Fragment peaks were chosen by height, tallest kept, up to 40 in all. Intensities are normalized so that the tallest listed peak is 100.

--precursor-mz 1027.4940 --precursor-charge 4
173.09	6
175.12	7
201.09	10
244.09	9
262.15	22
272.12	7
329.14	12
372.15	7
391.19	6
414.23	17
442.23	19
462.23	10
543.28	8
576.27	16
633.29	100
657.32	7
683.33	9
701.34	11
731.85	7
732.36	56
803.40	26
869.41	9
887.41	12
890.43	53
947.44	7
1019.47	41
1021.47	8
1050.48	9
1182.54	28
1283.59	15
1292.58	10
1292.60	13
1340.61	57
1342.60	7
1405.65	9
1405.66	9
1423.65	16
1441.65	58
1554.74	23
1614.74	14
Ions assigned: nothing assigned
Match: not identified

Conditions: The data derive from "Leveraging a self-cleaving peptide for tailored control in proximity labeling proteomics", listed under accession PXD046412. Material from Homo sapiens was analysed. Sample conditions: material: cells; extract: streptavidin pull-down of biotinylated proteins. The digest was prepared with trypsin. The mass spectrometer was Q Exactive HF. Fragment m/z values are accurate only to about 0.5.